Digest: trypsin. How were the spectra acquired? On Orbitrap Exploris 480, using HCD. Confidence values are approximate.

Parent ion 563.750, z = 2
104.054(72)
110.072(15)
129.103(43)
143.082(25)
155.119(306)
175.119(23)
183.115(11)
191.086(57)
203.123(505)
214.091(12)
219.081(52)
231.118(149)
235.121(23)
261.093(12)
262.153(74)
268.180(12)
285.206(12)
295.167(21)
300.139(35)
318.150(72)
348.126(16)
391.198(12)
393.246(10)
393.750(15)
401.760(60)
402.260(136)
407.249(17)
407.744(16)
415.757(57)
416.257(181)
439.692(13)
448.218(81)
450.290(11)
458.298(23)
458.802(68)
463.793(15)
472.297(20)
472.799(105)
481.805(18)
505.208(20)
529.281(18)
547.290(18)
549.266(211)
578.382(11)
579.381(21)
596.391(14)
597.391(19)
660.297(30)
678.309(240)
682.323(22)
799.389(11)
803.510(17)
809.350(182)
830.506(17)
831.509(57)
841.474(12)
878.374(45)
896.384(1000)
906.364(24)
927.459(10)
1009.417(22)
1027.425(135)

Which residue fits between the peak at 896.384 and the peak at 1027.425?
Subtraction gives 131.041, which matches the residue mass of methionine (M) (131.040).

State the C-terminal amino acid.
Arginine [R].

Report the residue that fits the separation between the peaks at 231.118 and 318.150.
The observed gap, 87.032, agrees with the residue mass of serine (S), 87.032.

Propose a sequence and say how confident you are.
1. VMSMETGESR, 99%

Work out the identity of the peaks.
immonium M 104.054; y1 175.119; int MS-CO 191.086; a2 203.123; int MS 219.081; b2 231.118; int ME 261.093; y2 262.153; b3-H2O 300.139; b3 318.150; int SME 348.126; y3 391.198; y8-H2O++ 439.692; y4 448.218; y9-H2O++ 505.208; y5 549.266; y6-H2O 660.297; y6 678.309; y7 809.350; y8-H2O 878.374; y8 896.384; y9-H2O 1009.417; y9 1027.425

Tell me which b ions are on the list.
b2 and b3.

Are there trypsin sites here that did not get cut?
No missed cleavages.